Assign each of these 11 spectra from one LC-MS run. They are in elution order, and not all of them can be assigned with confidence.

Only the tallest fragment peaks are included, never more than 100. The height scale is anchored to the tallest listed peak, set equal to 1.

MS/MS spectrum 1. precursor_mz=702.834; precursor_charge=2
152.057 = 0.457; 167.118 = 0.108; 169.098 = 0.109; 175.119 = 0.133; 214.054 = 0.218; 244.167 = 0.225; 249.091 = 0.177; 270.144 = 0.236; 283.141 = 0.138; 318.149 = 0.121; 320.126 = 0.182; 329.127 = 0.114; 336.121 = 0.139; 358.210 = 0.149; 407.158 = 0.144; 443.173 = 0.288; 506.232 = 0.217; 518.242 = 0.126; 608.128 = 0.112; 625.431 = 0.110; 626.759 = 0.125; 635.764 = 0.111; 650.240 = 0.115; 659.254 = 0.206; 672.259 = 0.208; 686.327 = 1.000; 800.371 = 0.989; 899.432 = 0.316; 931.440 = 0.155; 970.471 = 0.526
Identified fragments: 686.327: y6, 800.371: y7, 970.471: y9, 899.432: y8, 443.173: internal-NPAC[Carbamidomethyl], 270.144: b3-H2O, 244.167: y2, 506.232: b5, 320.126: internal-TM[Oxidation]A, 249.091: internal-TM[Oxidation], 358.210: y3, 407.158: internal-STM[Oxidation]A, 336.121: internal-STM[Oxidation], 283.141: internal-NPA, 518.242: y4, 318.149: internal-M[Oxidation]AV, 329.127: internal-PAC[Carbamidomethyl], 169.098: b2-H2O
Proposed sequence: VSTM[Oxidation]AVNPAC[Carbamidomethyl]NPK
Probability correct: 0.99
Elemental formula: C57H97N17O20S2
Bond coverage: 7 of 12
Protein match: Extra-cytoplasmic Solute Receptor protein (bug, Q1LR19)
Position in protein: 96-108
Species: Cupriavidus metallidurans
Precursor neutral mass: 1403.653 Da
Specificity: one end was not made by the enzyme

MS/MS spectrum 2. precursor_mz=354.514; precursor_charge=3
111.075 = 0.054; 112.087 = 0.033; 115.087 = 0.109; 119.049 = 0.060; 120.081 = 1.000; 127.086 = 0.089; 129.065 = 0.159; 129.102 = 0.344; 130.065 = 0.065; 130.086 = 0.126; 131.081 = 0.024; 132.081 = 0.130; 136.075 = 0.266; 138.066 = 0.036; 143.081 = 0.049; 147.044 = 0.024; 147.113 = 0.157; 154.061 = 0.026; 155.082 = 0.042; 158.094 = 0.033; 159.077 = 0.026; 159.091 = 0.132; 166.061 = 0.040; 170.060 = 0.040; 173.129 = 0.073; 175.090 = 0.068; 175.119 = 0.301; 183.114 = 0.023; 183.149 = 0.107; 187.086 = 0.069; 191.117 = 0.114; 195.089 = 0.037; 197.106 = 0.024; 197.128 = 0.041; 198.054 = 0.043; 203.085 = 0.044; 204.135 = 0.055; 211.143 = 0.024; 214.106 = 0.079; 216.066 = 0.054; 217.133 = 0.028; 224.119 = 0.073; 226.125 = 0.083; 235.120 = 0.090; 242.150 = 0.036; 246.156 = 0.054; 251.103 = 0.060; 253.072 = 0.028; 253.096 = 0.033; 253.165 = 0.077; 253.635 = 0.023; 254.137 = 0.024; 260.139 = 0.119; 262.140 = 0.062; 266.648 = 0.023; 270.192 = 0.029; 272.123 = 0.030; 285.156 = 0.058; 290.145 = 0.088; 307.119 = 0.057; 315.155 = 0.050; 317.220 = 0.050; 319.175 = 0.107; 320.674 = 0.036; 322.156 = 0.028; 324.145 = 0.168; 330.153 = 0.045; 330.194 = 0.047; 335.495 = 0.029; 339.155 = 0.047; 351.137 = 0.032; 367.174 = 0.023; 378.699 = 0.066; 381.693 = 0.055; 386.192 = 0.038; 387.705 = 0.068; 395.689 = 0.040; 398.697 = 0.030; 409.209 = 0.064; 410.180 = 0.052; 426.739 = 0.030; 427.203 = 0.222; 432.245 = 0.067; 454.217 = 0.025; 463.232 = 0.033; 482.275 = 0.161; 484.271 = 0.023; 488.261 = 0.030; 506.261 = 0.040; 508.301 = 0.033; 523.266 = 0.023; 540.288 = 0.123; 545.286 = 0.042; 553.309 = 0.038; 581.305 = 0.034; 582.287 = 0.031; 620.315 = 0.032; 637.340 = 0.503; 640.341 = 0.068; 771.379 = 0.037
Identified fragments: 120.081: immonium F, 129.102: y1-H2O, 147.113: y1, 130.086: y1-NH3, 191.117: a2, 640.341: y6, 432.245: y4, 285.156: y5 2+, 204.135: y2, 317.220: y3, 386.192: y7 2+, 771.379: y7, 320.674: y6 2+
Proposed sequence: FAAMAHDLGK isolated at M+1
Probability correct: 0.95
Elemental formula: C47H73N13O13S
Bond coverage: 7 of 9
Protein match: Multifunctional CCA protein (cca, Q1LS11)
Position in protein: 254-263
Species: Cupriavidus metallidurans
Precursor neutral mass: 1060.520 Da (M+1 peak)

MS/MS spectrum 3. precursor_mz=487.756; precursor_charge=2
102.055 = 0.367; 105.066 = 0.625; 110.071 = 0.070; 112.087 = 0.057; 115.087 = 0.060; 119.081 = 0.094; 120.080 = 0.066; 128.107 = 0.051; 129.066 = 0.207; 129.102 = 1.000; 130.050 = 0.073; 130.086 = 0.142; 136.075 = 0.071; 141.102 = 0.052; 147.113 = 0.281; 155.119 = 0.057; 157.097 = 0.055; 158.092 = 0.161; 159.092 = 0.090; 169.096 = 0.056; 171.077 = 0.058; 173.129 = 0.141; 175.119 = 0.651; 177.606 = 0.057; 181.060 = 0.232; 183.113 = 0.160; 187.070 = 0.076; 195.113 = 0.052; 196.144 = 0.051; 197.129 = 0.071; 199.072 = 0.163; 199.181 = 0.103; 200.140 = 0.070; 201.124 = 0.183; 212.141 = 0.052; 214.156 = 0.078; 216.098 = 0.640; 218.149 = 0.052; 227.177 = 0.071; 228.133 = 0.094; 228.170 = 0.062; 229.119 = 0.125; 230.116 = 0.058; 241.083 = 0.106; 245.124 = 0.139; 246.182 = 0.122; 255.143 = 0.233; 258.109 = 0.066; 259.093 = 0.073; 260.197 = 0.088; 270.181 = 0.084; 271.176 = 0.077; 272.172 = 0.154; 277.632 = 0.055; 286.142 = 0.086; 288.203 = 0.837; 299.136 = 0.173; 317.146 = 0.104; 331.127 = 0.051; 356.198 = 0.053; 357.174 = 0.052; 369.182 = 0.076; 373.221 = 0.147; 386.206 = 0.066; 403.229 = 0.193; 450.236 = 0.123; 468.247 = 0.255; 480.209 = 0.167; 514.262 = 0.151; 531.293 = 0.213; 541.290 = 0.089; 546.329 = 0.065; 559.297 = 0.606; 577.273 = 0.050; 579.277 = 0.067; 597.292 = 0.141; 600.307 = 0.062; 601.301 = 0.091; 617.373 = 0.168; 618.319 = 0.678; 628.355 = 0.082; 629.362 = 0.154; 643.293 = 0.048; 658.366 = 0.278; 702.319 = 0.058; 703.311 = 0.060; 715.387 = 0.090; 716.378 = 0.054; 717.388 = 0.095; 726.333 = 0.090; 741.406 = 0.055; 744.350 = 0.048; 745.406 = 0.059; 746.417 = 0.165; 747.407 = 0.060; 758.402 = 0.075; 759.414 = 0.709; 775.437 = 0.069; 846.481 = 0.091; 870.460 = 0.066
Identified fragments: 759.414: y6, 175.119: y1, 216.098: b2, 559.297: y4, 658.366: y5, 255.143: y2-NH3, 299.136: b3-H2O, 199.072: b2-NH3, 158.092: y1-NH3, 272.172: y2, 373.221: y3, 317.146: b3, 159.092: immonium W, 541.290: y4-H2O, 112.087: immonium R-NH3, 741.406: y6-H2O
Proposed sequence: SQTVWTPR
Probability correct: 0.99
Elemental formula: C43H67N13O13
Bond coverage: 6 of 7
Protein match: Lipoprotein (Rmet_1069, Q1LPH1)
Position in protein: 220-227
Species: Cupriavidus metallidurans
Precursor neutral mass: 973.497 Da

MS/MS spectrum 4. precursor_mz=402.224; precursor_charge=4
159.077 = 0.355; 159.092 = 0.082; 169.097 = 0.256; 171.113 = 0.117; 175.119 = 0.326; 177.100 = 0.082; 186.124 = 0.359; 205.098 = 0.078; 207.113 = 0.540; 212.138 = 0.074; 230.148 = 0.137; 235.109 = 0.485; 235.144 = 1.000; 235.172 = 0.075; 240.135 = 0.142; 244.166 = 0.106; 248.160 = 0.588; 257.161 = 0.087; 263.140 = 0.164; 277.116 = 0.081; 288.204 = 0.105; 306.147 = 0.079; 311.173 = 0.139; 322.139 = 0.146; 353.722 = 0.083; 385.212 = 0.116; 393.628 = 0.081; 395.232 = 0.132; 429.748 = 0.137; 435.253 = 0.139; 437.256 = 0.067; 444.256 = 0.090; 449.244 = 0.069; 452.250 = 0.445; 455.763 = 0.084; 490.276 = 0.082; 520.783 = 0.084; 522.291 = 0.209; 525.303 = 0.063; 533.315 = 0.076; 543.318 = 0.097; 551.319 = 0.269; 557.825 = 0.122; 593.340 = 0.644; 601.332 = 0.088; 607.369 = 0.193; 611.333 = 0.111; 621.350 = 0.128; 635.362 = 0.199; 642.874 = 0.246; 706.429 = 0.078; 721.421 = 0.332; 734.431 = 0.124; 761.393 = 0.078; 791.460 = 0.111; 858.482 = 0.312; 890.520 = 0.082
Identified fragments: 593.340: y11 2+, 248.160: y2, 452.250: y4, 159.077: b2, 721.421: y7, 858.482: y8, 551.319: y5, 642.874: y12 2+, 322.139: b3, 230.148: y2-H2O, 429.748: y8 2+, 395.232: y3, 557.825: y10 2+, 306.147: internal-GFT, 533.315: y5-H2O
Proposed sequence: SAYVAAK[Carbamidomethyl]HGIVGFTK
Probability correct: 0.75
Lower-ranked matches: something unlisted (prob. 0.25)
Precursor neutral mass: 1604.867 Da

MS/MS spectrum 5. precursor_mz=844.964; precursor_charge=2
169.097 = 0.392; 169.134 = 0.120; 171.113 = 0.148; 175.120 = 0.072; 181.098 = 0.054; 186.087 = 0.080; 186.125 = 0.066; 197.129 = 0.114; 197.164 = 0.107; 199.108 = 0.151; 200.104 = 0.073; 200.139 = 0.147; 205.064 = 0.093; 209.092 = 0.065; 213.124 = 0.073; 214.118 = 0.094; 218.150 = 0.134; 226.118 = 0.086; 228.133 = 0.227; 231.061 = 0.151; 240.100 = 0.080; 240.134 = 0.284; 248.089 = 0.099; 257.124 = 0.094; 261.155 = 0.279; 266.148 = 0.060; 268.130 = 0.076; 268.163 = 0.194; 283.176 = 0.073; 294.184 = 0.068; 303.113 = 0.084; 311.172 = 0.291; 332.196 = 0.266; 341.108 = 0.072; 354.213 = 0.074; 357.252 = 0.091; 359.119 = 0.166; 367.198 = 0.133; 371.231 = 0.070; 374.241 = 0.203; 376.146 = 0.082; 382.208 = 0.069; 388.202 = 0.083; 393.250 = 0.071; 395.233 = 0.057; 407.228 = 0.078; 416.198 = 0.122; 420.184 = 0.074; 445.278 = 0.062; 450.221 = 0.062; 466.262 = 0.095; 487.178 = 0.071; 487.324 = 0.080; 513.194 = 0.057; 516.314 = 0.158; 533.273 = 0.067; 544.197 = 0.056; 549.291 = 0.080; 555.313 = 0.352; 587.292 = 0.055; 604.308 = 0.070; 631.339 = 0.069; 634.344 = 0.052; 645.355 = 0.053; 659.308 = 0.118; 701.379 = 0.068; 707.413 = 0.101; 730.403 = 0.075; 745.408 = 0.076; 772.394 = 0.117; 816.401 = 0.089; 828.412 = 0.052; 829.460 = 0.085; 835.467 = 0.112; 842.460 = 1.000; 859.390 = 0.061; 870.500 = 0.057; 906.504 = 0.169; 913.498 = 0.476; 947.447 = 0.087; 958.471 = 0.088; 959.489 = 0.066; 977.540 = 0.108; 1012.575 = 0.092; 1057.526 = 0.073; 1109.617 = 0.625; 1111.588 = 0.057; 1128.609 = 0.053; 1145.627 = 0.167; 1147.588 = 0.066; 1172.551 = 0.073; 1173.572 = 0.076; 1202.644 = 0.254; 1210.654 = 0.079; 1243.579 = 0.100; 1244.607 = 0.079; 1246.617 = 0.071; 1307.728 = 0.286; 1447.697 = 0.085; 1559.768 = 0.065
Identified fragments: 842.460: y8, 1109.617: y11, 913.498: y9, 555.313: y11 2+, 311.172: b4, 1307.728: y13, 240.134: internal-AAP, 268.163: internal-PVA, 367.198: internal-PAPT, 466.262: internal-PTPVA, 214.118: b3, 1012.575: y10, 829.460: b10-H2O, 549.291: y5, 745.408: y7, 354.213: a5, 283.176: a4, 393.250: internal-PPVV, 382.208: b5, 186.125: a3, 450.221: y4, 266.148: internal-PAP, 645.355: y13-H2O 2+
Proposed sequence: AAAPAPTPVAPPVVSSEK
Probability correct: 0.99
Elemental formula: C76H125N19O24
Bond coverage: 10 of 17
Protein match: Outer membrane protein or related peptidoglycan-associated (Lipo)protein (ompA, Q1LQH8)
Position in protein: 76-93
Species: Cupriavidus metallidurans
Precursor neutral mass: 1687.913 Da
Specificity: one end was not made by the enzyme

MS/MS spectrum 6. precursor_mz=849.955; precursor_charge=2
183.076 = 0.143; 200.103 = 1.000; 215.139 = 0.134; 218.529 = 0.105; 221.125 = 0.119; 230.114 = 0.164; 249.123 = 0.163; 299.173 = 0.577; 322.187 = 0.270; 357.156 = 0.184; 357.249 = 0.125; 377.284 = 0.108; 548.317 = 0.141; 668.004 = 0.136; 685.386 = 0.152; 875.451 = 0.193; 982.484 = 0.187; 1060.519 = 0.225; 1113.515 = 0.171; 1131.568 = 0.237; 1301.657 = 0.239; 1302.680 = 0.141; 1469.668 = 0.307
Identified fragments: 200.103: b2, 299.173: b3, 1301.657: y14, 1131.568: y12, 1060.519: y11, 875.451: y9, 183.076: b2-NH3
Proposed sequence: AQVVGLANAGGDTVN[Deamidated]AIK
Probability correct: 0.75
Lower-ranked matches: something unlisted (prob. 0.25)
Precursor neutral mass: 1697.895 Da

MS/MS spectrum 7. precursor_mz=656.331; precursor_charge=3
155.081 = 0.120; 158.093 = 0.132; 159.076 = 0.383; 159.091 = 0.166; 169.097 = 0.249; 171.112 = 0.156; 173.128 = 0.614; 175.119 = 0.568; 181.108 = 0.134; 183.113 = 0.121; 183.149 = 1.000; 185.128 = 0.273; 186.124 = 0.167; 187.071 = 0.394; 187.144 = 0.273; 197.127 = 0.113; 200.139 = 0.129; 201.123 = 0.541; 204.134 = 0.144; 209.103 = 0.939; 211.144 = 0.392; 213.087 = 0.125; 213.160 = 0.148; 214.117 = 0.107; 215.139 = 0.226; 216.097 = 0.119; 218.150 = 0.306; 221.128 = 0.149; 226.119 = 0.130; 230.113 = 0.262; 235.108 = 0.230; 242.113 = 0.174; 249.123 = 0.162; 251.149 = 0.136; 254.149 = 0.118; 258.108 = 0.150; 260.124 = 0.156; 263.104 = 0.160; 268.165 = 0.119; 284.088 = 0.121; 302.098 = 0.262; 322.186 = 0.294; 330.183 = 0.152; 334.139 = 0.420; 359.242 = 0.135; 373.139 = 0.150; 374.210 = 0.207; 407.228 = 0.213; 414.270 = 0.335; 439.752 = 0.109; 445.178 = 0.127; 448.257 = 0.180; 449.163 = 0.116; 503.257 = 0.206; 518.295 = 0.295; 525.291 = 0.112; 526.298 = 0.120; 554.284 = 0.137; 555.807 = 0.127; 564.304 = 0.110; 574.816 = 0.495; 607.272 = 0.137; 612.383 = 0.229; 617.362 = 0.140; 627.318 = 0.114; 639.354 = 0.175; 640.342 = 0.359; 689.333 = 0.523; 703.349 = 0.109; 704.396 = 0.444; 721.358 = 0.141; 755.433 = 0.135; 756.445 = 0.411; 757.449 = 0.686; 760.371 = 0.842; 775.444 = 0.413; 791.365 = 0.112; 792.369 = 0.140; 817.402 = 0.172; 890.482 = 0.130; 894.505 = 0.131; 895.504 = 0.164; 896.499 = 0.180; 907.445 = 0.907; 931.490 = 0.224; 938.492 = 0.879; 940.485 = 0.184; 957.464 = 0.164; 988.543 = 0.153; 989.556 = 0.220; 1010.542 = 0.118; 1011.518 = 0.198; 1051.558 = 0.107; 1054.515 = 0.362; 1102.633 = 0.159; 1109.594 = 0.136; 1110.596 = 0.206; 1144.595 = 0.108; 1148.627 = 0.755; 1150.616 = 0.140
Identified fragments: 938.492: y8, 1148.627: y10, 201.123: y2-NH3, 574.816: y10 2+, 704.396: y6, 775.444: y7, 218.150: y2, 518.295: y4, 230.113: a3, 258.108: b3, 373.139: b4, 617.362: y5, 200.139: y2-H2O, 526.298: y9 2+, 1051.558: y9
Proposed sequence: AGEDFEGIPIYASVK[Carbamidomethyl]DAK
Probability correct: 0.55
Lower-ranked matches: AGEDFEGIPIYASVKDAK[Carbamidomethyl] (prob. 0.20); something unlisted (prob. 0.25)
Precursor neutral mass: 1965.971 Da

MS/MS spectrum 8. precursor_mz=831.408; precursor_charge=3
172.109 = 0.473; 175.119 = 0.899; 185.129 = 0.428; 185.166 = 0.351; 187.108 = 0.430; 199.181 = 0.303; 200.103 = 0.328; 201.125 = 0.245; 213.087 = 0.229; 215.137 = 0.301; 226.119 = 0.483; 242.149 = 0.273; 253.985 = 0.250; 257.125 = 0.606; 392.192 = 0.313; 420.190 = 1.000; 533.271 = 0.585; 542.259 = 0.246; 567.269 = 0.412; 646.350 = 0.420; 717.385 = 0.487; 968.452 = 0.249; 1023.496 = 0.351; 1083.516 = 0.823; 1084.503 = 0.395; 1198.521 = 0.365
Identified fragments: 420.190: b4, 1083.516: y8, 257.125: b3, 533.271: b5, 717.385: b7, 226.119: internal-PQ, 172.109: a2, 185.129: internal-IA, 646.350: b6, 567.269: y4, 1198.521: y9, 200.103: b2, 392.192: a4, 968.452: y7-H2O, 542.259: y8 2+, 201.125: internal-VT, 213.087: internal-DP
Proposed sequence: [Carbamidomethyl]-AAGYIIAYVDVTDPQQYEQYK
Probability correct: 0.40
Lower-ranked matches: something unlisted (prob. 0.60)
Precursor neutral mass: 2491.202 Da

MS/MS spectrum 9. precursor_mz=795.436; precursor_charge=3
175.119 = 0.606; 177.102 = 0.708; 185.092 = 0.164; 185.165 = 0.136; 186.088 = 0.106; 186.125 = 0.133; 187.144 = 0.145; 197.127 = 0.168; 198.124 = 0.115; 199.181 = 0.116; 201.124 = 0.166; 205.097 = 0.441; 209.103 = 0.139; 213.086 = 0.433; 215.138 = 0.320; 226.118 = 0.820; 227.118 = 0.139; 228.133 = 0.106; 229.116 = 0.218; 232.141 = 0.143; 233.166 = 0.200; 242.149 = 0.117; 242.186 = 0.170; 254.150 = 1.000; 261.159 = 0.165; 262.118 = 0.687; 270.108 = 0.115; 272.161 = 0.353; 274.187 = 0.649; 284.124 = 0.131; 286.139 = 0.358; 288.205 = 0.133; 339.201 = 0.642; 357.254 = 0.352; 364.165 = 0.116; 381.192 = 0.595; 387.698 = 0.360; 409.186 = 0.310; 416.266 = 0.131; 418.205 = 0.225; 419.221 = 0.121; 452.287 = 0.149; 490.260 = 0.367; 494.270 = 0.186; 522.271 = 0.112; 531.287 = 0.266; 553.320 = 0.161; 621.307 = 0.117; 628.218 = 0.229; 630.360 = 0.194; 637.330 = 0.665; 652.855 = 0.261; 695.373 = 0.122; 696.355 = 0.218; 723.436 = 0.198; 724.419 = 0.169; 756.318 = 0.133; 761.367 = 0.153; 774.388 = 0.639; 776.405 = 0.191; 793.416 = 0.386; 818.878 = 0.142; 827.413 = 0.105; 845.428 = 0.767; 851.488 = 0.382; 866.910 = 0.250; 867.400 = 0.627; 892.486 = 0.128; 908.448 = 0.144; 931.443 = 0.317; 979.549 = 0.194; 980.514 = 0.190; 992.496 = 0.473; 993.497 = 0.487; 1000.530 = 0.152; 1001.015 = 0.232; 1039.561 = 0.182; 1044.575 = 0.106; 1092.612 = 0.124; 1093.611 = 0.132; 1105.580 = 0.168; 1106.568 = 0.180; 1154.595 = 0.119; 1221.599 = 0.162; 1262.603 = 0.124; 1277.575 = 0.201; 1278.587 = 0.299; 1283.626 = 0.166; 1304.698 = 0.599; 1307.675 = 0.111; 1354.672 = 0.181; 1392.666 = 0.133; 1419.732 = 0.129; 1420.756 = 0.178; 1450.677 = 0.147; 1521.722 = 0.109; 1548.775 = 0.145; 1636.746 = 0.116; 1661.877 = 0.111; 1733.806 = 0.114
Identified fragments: 254.150: b3-H2O, 774.388: y14 2+, 175.119: y1, 1304.698: y12, 851.488: y8, 272.161: b3, 215.138: b2, 652.855: y12 2+, 696.355: internal-PQ[Deamidated]LLQD, 723.436: y6, 979.549: y9, 724.419: b7, 197.127: b2-H2O, 1105.580: b21 2+, 553.320: y4, 1000.530: y18 2+, 187.144: a2, 288.205: y2, 1093.611: y10 iso1, 416.266: y3, 1419.732: y13, 1092.612: y10, 242.149: internal-AGL, 1661.877: b16, 186.088: internal-GAG
Proposed sequence: ITGIPQ[Deamidated]LLQDPDLQGAGLHQIR
Probability correct: 0.65
Lower-ranked matches: ITGIPQLLQ[Deamidated]DPDLQGAGLHQIR (prob. 0.30)
Protein match: Prolyl 4-hydroxylase alpha subunit Fe(2+) 2OG dioxygenase domain-containing protein (Rmet_2547, Q1LKA2)
Position in protein: 112-133
Species: Cupriavidus metallidurans
Precursor neutral mass: 2383.286 Da

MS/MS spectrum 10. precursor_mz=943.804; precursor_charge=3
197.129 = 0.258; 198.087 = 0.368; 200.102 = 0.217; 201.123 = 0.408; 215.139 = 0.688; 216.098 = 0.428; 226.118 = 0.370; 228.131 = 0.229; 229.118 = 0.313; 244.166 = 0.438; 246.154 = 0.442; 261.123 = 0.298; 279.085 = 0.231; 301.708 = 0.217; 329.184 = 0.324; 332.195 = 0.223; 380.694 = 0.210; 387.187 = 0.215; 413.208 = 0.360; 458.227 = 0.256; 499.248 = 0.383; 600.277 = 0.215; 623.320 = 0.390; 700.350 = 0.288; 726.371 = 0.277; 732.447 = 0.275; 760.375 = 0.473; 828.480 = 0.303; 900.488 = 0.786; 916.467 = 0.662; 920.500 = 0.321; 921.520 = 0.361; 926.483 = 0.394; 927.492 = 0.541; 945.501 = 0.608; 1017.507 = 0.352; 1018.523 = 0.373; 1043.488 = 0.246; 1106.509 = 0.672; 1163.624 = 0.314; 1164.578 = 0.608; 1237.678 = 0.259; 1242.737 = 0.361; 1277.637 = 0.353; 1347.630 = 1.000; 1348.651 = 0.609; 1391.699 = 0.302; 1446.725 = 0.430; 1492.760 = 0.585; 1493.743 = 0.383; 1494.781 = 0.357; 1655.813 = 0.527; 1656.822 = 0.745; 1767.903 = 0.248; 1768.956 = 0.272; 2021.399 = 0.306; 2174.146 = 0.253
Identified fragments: 1656.822: y14 iso1, 916.467: y8, 1164.578: y10, 1492.760: y13, 1655.813: y14, 760.375: y6, 216.098: b2, 623.320: y5, 499.248: b5-H2O, 198.087: b2-H2O, 413.208: b4-NH3, 1017.507: y9, 329.184: b3, 1391.699: y12, 1043.488: b11-H2O, 387.187: internal-ASDI, 380.694: y6 2+
Proposed sequence: QSITSSAASDIIYTNLFTGVHGN[Deamidated]YIR
Probability correct: 0.80
Lower-ranked matches: something unlisted (prob. 0.20)
Precursor neutral mass: 2828.390 Da

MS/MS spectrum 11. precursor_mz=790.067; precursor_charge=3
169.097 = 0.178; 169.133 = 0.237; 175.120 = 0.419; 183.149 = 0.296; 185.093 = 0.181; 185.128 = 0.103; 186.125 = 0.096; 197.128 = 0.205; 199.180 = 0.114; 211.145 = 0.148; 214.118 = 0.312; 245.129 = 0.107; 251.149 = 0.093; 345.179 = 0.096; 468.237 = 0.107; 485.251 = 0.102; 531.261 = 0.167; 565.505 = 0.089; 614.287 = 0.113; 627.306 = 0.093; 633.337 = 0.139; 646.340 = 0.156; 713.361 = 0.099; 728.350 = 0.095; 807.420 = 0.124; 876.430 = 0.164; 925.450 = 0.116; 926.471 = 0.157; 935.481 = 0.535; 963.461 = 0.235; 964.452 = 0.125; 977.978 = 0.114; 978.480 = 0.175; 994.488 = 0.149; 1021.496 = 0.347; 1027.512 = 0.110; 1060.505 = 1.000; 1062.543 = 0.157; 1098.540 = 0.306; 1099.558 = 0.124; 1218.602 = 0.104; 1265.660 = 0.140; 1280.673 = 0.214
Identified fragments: 1060.505: y8, 935.481: b10, 175.120: y1, 1021.496: y17 2+, 214.118: b3, 1098.540: b11, 183.149: internal-PI-CO, 963.461: y7, 185.093: internal-PS, 978.480: y16 2+ iso1, 876.430: y6, 211.145: internal-PI, 977.978: y16 2+, 614.287: y4, 185.128: internal-AI, 485.251: y3, 713.361: y5, 186.125: a3, 627.306: y10-NH3 2+
Proposed sequence: AAAISATLVDYPIPSYVEYFR with a sodium ion in place of a proton (+21.982 Da) (unlocalised)
Probability correct: 0.90
Protein match: Soluble lytic murein transglycosylase (Rmet_0176, Q1LS14)
Position in protein: 72-92
Species: Cupriavidus metallidurans
Precursor neutral mass: 2367.179 Da

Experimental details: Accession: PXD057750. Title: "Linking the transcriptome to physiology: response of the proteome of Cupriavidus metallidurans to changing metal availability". Taxonomy: Cupriavidus metallidurans CH34. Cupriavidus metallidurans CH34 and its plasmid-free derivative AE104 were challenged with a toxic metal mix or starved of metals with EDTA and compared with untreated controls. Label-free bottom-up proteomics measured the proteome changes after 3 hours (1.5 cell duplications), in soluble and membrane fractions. Proteins were proteolysed with trypsin. Instrument and fragmentation method: Orbitrap Exploris 480, HCD.